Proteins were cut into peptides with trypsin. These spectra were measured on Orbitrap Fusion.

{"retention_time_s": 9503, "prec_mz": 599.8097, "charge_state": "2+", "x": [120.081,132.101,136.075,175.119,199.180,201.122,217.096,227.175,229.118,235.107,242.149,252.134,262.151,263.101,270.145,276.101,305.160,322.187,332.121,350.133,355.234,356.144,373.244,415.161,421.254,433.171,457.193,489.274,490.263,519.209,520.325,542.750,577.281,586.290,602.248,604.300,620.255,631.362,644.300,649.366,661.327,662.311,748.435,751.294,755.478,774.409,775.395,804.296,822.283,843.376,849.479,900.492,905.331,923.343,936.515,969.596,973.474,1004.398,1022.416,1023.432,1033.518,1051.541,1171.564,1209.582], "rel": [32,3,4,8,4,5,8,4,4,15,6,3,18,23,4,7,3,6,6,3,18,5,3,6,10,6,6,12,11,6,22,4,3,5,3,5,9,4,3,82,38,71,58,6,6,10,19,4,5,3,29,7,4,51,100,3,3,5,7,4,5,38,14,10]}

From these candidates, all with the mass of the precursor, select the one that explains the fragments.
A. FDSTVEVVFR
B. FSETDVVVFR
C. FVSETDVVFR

Which one? A, FDSTVEVVFR.

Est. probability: 99%
Marked peaks: immonium F (120.08), y1 (175.12), int. TV (201.12), int. VE (229.12), a2 (235.11), b2 (263.10), y2-NH3 (305.16), y2 (322.19), b3-H2O (332.12), b3 (350.13), y3 (421.25), b4-H2O (433.17), y4 (520.33), y5-H2O (631.36), y5 (649.37), y6 (748.44), y7 (849.48), y8 (936.52), y9 (1051.54)